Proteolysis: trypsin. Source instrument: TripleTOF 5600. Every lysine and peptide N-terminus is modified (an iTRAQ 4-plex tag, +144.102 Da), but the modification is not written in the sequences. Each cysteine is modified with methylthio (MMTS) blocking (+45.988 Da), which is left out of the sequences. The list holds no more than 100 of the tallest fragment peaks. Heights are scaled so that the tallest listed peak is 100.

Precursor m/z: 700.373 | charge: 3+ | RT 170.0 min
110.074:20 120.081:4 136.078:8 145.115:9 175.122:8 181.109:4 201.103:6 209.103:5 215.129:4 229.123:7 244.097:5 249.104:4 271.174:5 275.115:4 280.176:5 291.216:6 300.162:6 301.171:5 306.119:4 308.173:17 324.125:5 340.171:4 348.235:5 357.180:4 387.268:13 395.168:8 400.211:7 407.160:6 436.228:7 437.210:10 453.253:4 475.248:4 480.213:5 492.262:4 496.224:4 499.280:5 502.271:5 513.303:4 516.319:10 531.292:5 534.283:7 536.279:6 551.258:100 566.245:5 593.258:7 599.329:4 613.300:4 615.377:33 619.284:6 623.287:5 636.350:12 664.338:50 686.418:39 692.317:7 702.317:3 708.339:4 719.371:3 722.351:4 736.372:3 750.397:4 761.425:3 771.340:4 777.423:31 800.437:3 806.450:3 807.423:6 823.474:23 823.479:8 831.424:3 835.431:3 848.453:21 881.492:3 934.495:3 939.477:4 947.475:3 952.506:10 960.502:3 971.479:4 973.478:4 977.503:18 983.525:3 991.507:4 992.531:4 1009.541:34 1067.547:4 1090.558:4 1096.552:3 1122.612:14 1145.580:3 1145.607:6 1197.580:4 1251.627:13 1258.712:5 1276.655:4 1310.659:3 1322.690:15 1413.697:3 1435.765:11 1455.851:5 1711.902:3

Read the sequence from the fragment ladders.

Precursor record: m/z 700.373 | charge 3+ | neutral mass 2098.097 Da.

Beginning at water plus a proton (19.018), read the y ions from the C-terminus:
y? 387.268: +368.250 = an unread stretch
y? 516.319: +129.051 = E
y? 615.377: +99.058 = V
y? 686.418: +71.041 = A
y? 823.479: +137.061 = H
y? 952.506: +129.027 = E
y? 1009.541: +57.035 = G
y? 1122.612: +113.071 = L/I
y? 1322.690: +200.078 = a gap that fits A + E (order open)
y? 1435.765: +113.075 = L/I
MH+ exceeds the last y ion by 663.34, corresponding to an unread stretch

We read the b series from the N-terminus, starting from a proton (1.007):
b1 308.173: +307.166 = Y with the terminal +144.10
b2 436.228: +128.055 = Q
b3 551.258: +115.030 = D
b4 664.338: +113.080 = L/I
b5 777.423: +113.085 = L/I
b6 848.453: +71.030 = A
b7 977.503: +129.050 = E
b? 1276.655: +299.152 = a gap that fits L/I + W (order open)
b? 1413.697: +137.042 = H

Result: YQDLLAELGEHAVE[368.250], incomplete where a mass is shown. Any L could be I.

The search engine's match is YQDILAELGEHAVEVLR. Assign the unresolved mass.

VLR accounts for the 368.250 gap (calc. 368.254).
The whole peptide comes to 2098.118 Da, against 2098.097 measured.

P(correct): 0.99
Assignments: b3+ (551.258); b4+ (664.338); y6+ (686.418); y9+ (1009.541); y5+ (615.377); b5+ (777.423); b6+ (848.453); imm. H (110.074); b7+ (977.503); b1+ (308.173); y12+ (1322.690); y10+ (1122.612); y3+ (387.268); y13+ (1435.765); y4+ (516.319); int(LGEH) (437.210); y8+ (952.506); y7+ (823.479); int(GEHA) (395.168); imm. Y (136.078); b2+ (436.228); y2-NH3+ (271.174); y4-NH3+ (499.280); a1+ (280.176); int(HA) (209.103); y9-NH3+ (992.531); int(HA-CO) (181.109); b10+ (1276.655); y9-H2O+ (991.507); y8-H2O+ (934.495); b6-NH3+ (831.424); b11+ (1413.697); y7-NH3+ (806.450)